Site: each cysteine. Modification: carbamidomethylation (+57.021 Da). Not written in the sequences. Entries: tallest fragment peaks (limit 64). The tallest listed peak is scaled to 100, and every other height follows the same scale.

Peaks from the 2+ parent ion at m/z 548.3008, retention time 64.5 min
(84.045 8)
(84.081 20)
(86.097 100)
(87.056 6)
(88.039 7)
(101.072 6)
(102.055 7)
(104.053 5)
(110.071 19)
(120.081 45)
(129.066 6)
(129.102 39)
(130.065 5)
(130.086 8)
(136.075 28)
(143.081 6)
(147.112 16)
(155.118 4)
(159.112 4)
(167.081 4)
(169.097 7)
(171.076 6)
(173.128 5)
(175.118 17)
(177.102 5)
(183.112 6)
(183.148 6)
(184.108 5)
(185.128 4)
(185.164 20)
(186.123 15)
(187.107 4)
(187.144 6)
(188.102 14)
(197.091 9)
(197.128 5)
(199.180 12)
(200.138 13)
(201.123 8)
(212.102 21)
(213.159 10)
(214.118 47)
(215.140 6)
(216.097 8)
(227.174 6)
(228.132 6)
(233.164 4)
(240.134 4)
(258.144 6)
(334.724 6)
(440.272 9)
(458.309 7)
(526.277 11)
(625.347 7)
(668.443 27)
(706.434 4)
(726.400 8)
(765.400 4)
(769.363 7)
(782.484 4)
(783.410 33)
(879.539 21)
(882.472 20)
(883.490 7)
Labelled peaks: imm(N) = 87.056, imm(F) = 120.081, y1+ = 175.118, a2+ = 186.123, b2-NH3+ = 197.091, b2+ = 214.118, int. VGT-H2O = 240.134, int. VGT = 258.144, y4+ = 526.277, y5+ = 625.347, y6+ = 726.400, y7-H2O+ = 765.400, y7+ = 783.410, y8+ = 882.472
Peptide: VNVGTVGFFR (0.99)
Mods: none | Formula: C51H78N14O13 | Theoretical neutral mass: 1094.5873 Da | Mass error: -0.2 ppm | Bonds covered: 6 of 9 | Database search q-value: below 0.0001 | Precursor neutral mass: 1094.587 Da | Order not fixed by the main ion series: V1-N2, G7-F9
Looks chimeric with: NTPNPLGILR (2+), giving b2+ = 216.097, y4+ = 458.309, y6+ = 668.443, y7+ = 782.484, y8+ = 879.539

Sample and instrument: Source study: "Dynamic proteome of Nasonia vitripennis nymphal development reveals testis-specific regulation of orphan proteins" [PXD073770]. Organism of origin: Nasonia vitripennis. Proteolytic enzyme: trypsin. Note that the instrument was Q Exactive HF.